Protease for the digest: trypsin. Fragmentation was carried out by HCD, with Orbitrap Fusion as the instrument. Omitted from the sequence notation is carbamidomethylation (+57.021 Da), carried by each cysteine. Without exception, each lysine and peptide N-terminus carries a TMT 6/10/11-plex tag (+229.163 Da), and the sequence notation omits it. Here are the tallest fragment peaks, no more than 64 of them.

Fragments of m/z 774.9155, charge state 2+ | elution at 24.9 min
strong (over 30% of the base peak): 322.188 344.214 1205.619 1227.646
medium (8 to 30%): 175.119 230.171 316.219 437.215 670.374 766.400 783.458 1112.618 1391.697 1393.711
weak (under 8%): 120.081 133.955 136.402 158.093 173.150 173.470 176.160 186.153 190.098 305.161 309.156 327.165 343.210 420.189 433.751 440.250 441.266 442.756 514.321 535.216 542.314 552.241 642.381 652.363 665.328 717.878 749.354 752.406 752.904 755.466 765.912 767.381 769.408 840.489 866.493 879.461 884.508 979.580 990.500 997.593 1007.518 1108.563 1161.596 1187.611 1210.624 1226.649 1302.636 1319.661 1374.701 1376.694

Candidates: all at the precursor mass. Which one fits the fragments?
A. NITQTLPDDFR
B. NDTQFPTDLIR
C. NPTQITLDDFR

C

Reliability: firm
Matched peaks: 120.08 = Imm-F, 158.09 = y1-NH3, 175.12 = y1, 230.17 = intact tag, 305.16 = y2-NH3, 309.16 = internal PTQ-H2O, 316.22 = a1, 322.19 = y2, 327.17 = internal PTQ, 344.21 = b1, 420.19 = y3-NH3, 437.22 = y3, 440.25 = internal PTQI, 441.27 = b2, 514.32 = a3, 535.22 = y4-NH3, 542.31 = b3, 552.24 = y4, 642.38 = a4, 652.36 = b4-H2O, 665.33 = y5, 670.37 = b4, 749.35 = y6-NH3, 755.47 = a5, 765.91 = prec-H2O++, 766.40 = prec-NH3++, 783.46 = b5, 866.49 = b6-H2O, 879.46 = y7, 884.51 = b6, 979.58 = b7-H2O, 990.50 = y8-NH3, 997.59 = b7, 1007.52 = y8, 1108.56 = y9, 1112.62 = b8, 1187.61 = y10-H2O, 1205.62 = y10, 1210.62 = b9-NH3, 1227.65 = b9, 1374.70 = b10